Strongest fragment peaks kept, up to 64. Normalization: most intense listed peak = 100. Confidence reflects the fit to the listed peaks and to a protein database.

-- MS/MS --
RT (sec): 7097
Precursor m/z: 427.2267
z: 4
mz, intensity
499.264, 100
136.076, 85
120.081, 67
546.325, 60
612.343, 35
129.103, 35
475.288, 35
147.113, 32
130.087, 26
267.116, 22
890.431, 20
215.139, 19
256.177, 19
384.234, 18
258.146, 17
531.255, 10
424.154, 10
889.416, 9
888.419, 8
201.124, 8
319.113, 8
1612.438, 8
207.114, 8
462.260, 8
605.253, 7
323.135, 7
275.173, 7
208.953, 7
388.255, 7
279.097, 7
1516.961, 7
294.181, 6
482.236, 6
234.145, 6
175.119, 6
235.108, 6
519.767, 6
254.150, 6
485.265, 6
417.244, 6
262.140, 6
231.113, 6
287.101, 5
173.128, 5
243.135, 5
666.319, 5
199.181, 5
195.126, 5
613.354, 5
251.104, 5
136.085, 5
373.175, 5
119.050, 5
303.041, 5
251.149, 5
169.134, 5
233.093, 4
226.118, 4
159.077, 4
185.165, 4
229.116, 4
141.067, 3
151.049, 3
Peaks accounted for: {"120.08": "b2-NH3(2+)", "129.10": "y1-H2O", "130.09": "y1-NH3", "136.08": "immonium Y", "141.07": "int(AS-H2O)", "147.11": "y1", "159.08": "int(AS)", "173.13": "int(SL-CO)", "201.12": "int(SL)", "251.10": "int(YD-CO)", "256.18": "b2", "258.15": "y2-NH3", "275.17": "y2", "279.10": "int(YD)", "287.10": "int(DNG)", "384.23": "b3", "388.26": "y3", "475.29": "y4", "482.24": "b4-NH3", "499.26": "b4", "531.26": "b9(2+)", "546.33": "y5", "612.34": "b5", "890.43": "b7"}
ID: RVQDLYDNGVASLQK (0.99)
Calculated monoisotopic mass: 1704.8795 Da
Cleavages seen: 11 of 14
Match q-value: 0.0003
Stretches of unproven order: R1-V2, Y6-D7, N8-G9

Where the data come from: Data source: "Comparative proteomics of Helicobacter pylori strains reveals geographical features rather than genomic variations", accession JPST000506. Experimental condition: organism: Helicobacter pylori. Protein cleavage by trypsin.